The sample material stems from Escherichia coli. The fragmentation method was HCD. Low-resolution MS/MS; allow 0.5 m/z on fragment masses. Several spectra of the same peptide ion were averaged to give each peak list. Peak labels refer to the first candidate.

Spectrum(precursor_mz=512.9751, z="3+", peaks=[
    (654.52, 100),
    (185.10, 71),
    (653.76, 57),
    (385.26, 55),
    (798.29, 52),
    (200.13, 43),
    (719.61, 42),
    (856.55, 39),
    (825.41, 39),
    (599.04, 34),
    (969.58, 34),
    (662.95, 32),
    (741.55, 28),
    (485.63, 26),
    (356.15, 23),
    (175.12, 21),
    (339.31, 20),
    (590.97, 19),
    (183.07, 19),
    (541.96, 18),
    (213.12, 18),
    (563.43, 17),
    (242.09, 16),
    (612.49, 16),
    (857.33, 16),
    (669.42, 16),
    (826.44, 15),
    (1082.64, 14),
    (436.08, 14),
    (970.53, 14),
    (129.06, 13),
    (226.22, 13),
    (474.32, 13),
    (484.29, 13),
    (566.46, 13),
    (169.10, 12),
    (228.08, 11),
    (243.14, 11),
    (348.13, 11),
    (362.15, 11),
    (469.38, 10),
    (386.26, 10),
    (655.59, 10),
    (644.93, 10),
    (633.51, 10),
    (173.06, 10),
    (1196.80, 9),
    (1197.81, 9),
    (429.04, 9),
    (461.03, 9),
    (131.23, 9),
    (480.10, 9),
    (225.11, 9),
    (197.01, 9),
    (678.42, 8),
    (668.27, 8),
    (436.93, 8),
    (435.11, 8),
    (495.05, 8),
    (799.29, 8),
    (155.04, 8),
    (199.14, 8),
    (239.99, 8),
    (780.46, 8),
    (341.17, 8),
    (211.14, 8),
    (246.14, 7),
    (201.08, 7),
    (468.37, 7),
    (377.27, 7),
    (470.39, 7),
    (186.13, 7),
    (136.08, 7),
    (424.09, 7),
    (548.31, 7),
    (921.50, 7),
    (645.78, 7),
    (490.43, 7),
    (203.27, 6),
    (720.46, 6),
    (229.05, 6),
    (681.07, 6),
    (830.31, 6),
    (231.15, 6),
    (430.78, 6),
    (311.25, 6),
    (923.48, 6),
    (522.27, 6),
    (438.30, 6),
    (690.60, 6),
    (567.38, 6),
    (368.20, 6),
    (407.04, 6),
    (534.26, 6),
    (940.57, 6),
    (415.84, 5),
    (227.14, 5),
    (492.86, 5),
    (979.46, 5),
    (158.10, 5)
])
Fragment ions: 175.12 y_1+, 385.26 y_3+, 484.29 y_4+, 612.49 y_5+, 741.55 y_6+, 856.55 y_7+, 429.04 y_7++, 969.58 y_8+, 485.63 y_8++, 1082.64 y_9+, 541.96 y_9++, 1196.80 y_10+, 599.04 y_10++, 662.95 y_11++, 719.61 y_12++, 480.10 y_12+++, 213.12 b_2+, 158.10 y_1-NH3+, 368.20 y_3-NH3+, 438.30 b_4-NH3+, 185.10 a_2+, 386.26 y_3+ iso1, 970.53 y_8+ iso1
Candidates, best first:
#1 VLQNLLDEKVPIR, probability 99%
PTMs: none | Explained intensity: 36% | Bond coverage: 11 of 12 | From protein: Flagellar biosynthesis protein FlhA (flhA, P76298) | Location: 540-552 | Protein's organism: Escherichia coli